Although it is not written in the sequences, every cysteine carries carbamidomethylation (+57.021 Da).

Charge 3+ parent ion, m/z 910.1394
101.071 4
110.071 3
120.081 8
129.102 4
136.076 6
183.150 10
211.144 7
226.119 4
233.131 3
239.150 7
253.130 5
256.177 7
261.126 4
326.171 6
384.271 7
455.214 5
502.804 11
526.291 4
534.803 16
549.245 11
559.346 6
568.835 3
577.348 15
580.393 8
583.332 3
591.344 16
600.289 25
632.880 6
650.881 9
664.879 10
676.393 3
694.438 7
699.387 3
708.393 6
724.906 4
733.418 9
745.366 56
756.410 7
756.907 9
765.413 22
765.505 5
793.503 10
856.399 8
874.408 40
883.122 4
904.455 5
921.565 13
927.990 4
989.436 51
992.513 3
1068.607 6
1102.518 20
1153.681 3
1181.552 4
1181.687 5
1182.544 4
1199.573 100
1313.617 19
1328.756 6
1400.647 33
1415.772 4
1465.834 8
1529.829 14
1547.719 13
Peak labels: 549.245 -> y(4), 745.366 -> y(6), 874.408 -> y(7), 989.436 -> y(8), 1102.518 -> y(9), 1199.573 -> y(10), 600.289 -> y(10)++, 1313.617 -> y(11), 1400.647 -> y(12), 1547.719 -> y(13), 256.177 -> b(2), 384.271 -> b(3), 580.393 -> b(5), 694.438 -> b(6), 793.503 -> b(7), 921.565 -> b(8), 1068.607 -> b(9), 534.803 -> b(9)++, 1181.687 -> b(10), 591.344 -> b(10)++, 1328.756 -> b(11), 664.879 -> b(11)++, 1415.772 -> b(12), 708.393 -> b(12)++, 1529.829 -> b(13), 765.413 -> b(13)++, 927.990 -> b(16)++, 992.513 -> b(17)++, 856.399 -> y(7)-H2O, 1181.552 -> y(10)-H2O, 1182.544 -> y(10)-NH3, 239.150 -> b(2)-NH3, 120.081 -> b(2)-NH3++, 526.291 -> b(9)-NH3++, 699.387 -> b(12)-H2O++, 1465.834 -> b(13)-CH4SO, 756.410 -> b(13)-H2O++, 756.907 -> b(13)-NH3++, 765.505 -> a(7), 1153.681 -> a(10), 904.455 -> precursor-NH3+++, 183.150 -> internal PL-CO, 211.144 -> internal PL, 233.131 -> internal M(+15.99)L-CO, 261.126 -> internal M(+15.99)L, 326.171 -> internal PLD, 455.214 -> internal PLDE, 101.071 -> Q immonium
First choice: VRKPVNVQM(+15.99)LFSNPLDEPVRDCV
Reliability: very strong, 99%
Mods: oxidation on M9
Formula: C118H194N34O36S2
Monoisotopic mass: 2727.3836 Da
Error: +4.7 ppm
Bond coverage: 16 of 22
Protein match: Protein-glutamine gamma-glutamyltransferase E (TGM3, Q08188)
Residues: 607-629
Measured neutral mass: 2727.396 Da
Residues whose order the peaks leave open: V1-R2, P4-V5, P18-V19, R20-V23

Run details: In terms of species, the sample is from Homo sapiens. Experimental condition: material: stimulated saliva; extract: LysC and trypsin digest; method: nano-LC C18 reversed phase, Q Exactive HF, top12 DDA HCD. The technique used to fragment the peptides was HCD.